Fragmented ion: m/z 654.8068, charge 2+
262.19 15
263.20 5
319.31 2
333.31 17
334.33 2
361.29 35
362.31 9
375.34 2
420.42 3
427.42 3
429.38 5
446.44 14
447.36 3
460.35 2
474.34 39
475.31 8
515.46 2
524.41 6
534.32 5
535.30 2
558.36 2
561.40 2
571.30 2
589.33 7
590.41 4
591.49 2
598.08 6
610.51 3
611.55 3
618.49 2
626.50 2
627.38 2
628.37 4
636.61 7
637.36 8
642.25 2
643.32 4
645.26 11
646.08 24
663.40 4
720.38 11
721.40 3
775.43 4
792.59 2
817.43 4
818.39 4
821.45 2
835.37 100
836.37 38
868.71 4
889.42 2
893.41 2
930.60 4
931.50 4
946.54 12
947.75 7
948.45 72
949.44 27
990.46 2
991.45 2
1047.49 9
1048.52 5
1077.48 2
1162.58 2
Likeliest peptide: GGFVIN[Deamidated]GENTGDK
Estimated confidence: almost certain, 99%
PTMs: deamidation on N6; Formula: C55H85N15O22; Monoisotopic mass: 1307.5994 Da; Precursor error: -0.2 ppm; Matched intensity: 78%; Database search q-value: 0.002
Interpreted peaks: 319.31 is y3, 534.32 is y5, 663.40 is y6, 720.38 is y7, 835.37 is y8, 948.45 is y9, 626.50 is y12^2, 361.29 is b4, 474.34 is b5, 589.33 is b6, 775.43 is b8, 889.42 is b9, 990.46 is b10, 1162.58 is b12, 817.43 is y8-H2O, 571.30 is b6-H2O, 628.37 is b7-H2O, 333.31 is a4, 446.44 is a5, 262.19 is y2 or b3, 1047.49 is y10 or b11, 646.08 is precursor-H2O^2, 362.31 is b4+i, 475.31 is b5+i, 535.30 is y5+i, 721.40 is y7+i, 836.37 is y8+i, 949.44 is y9+i, 991.45 is b10+i

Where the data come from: The study's record names Bathymodiolus thermophilus and Bathymodiolus azoricus. Sample details: material: gill tissue. Peptides were produced with trypsin as the protease. The fragment scans are low resolution (about ±0.5 m/z).